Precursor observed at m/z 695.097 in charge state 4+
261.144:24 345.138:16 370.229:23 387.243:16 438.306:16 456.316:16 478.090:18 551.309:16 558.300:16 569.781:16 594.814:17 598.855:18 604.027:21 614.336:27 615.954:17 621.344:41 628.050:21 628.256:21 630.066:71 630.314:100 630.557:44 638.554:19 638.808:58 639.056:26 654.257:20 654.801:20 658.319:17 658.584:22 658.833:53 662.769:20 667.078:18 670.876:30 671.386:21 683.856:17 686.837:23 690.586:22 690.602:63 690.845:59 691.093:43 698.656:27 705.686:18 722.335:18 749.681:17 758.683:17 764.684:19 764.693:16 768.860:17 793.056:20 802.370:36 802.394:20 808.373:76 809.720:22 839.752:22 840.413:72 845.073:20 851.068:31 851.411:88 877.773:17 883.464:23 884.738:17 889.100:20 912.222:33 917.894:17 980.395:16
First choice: LIKTVETRDGQVINETSQHHDDLE [90%]
Modified residues: none | Formula: C116H189N35O44 | Calculated monoisotopic mass: 2776.3628 Da | Bonds covered: 10 of 23 | Taxon: Mus musculus | Neutral mass: 2776.359 Da
Annotation:
261.144 24 y_2
345.138 16 int. NET
370.229 23 unknown
387.243 16 unknown
438.306 16 b_4-H2O
456.316 16 b_4
478.090 18 unknown
551.309 16 unknown
558.300 16 unknown
569.781 16 unknown
594.814 17 unknown
598.855 18 unknown
604.027 21 unknown
614.336 27 unknown
615.954 17 unknown
621.344 41 b_11^2+
628.050 21 unknown
628.256 21 y_5
630.066 71 unknown
630.314 100 unknown
630.557 44 unknown
638.554 19 y_22^4+
638.808 58 unknown
639.056 26 unknown
654.257 20 y_11-NH3^2+
654.801 20 unknown
658.319 17 unknown
658.584 22 unknown
658.833 53 unknown
662.769 20 y_11^2+
667.078 18 unknown
670.876 30 b_12^2+
671.386 21 unknown
683.856 17 unknown
686.837 23 unknown
690.586 22 unknown
690.602 63 parent-H2O^4+
690.845 59 parent-NH3^4+
691.093 43 parent-NH3^4+ 13C
698.656 27 y_18^3+
705.686 18 unknown
722.335 18 unknown
749.681 17 unknown
758.683 17 unknown
764.684 19 unknown
764.693 16 unknown
768.860 17 y_13^2+
793.056 20 unknown
802.370 36 unknown
802.394 20 unknown
808.373 76 y_21^3+
809.720 22 unknown
839.752 22 b_22^3+
840.413 72 unknown
845.073 20 unknown
851.068 31 y_22^3+
851.411 88 unknown
877.773 17 unknown
883.464 23 unknown
884.738 17 unknown
889.100 20 unknown
912.222 33 unknown
917.894 17 unknown
980.395 16 y_8

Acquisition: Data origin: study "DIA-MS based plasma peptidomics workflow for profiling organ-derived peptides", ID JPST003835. Sample source (organism): Mus musculus. Recorded for this sample: material: kidney; extract: endogenous peptide extract. Undigested sample; no protease applied. Tandem mass spectra were obtained on timsTOF HT.